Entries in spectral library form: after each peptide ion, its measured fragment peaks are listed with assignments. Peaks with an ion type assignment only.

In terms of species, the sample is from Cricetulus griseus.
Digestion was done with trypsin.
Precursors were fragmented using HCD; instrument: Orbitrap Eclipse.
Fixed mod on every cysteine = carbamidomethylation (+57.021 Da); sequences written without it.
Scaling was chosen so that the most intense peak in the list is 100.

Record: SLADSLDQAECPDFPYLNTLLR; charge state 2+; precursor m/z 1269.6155
1. [175.118,32%] = y1
2. [201.124,7%] = b2
3. [474.220,9%] = b5
4. [587.296,8%] = b6
5. [616.378,13%] = y5
6. [702.337,10%] = b7
7. [729.466,9%] = y6
8. [846.402,8%] = y14-NH3^2
9. [883.426,7%] = b9-H2O
10. [901.430,12%] = b9
11. [989.575,55%] = y8
12. [1030.468,8%] = b10
13. [1136.643,23%] = y9
14. [1348.724,100%] = y11
15. [1508.755,51%] = y12
16. [1637.792,40%] = y13
17. [1708.840,32%] = y14
18. [1819.865,9%] = y15-NH3
19. [1836.893,11%] = y15
20. [1951.912,20%] = y16
P(correct): 0.90

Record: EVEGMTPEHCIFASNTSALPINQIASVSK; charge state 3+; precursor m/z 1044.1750
1. [216.098,3%] = internal NT
2. [229.118,4%] = b2
3. [234.144,6%] = y2
4. [285.118,2%] = internal SNT-H2O
5. [303.129,3%] = internal SNT
6. [397.168,3%] = b4-H2O
7. [420.244,5%] = y4
8. [453.247,5%] = internal PINQ
9. [491.281,8%] = y5
10. [528.804,17%] = y10^2
11. [566.327,5%] = internal PINQI
12. [585.346,4%] = y11^2
13. [604.368,4%] = y6
14. [629.260,4%] = b6-H2O
15. [751.330,2%] = b13^2
16. [784.341,3%] = internal PEHCIF
17. [846.469,11%] = y8
18. [893.379,4%] = b16-H2O^2
19. [902.386,6%] = b16^2
20. [972.403,3%] = b18-H2O^2
21. [972.916,4%] = b18-NH3^2
22. [1056.602,100%] = y10
23. [1169.685,17%] = y11
24. [1240.729,11%] = y12
25. [1265.516,4%] = b11-H2O
26. [1283.523,8%] = b11
27. [1327.758,12%] = y13
28. [1428.805,4%] = y14
29. [1430.593,8%] = b12
30. [1483.633,4%] = b13-H2O
31. [1501.639,10%] = b13
32. [1570.653,4%] = b14-H2O
33. [1588.670,4%] = b14
34. [1702.732,2%] = b15
35. [1961.833,2%] = b18
36. [2057.904,2%] = b19-NH3
P(correct): 0.99

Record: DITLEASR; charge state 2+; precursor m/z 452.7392
1. [102.055,5%] = immonium E
2. [129.113,4%] = immonium R
3. [175.118,17%] = y1
4. [187.144,23%] = internal IT-CO
5. [197.127,5%] = internal IT-H2O
6. [201.123,100%] = a2
7. [215.138,9%] = internal IT
8. [229.117,18%] = b2
9. [245.125,3%] = y2-NH3
10. [312.154,8%] = b3-H2O
11. [330.166,8%] = b3
12. [333.187,11%] = y3
13. [443.735,6%] = prec-H2O^2
14. [462.229,37%] = y4
15. [575.311,24%] = y5
16. [676.359,86%] = y6
P(correct): 0.99

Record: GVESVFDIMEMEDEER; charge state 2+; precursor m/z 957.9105
1. [157.096,21%] = b2
2. [175.118,25%] = y1
3. [286.139,10%] = b3
4. [355.160,21%] = b4-H2O
5. [373.173,13%] = b4
6. [433.203,16%] = y3
7. [454.227,16%] = b5-H2O
8. [548.230,11%] = y4
9. [677.269,9%] = y5
10. [808.319,19%] = y6
11. [937.347,25%] = y7
12. [1068.393,60%] = y8
13. [1181.479,29%] = y9
14. [1296.501,47%] = y10
15. [1443.572,100%] = y11
16. [1542.650,9%] = y12
17. [1629.682,13%] = y13
P(correct): 0.90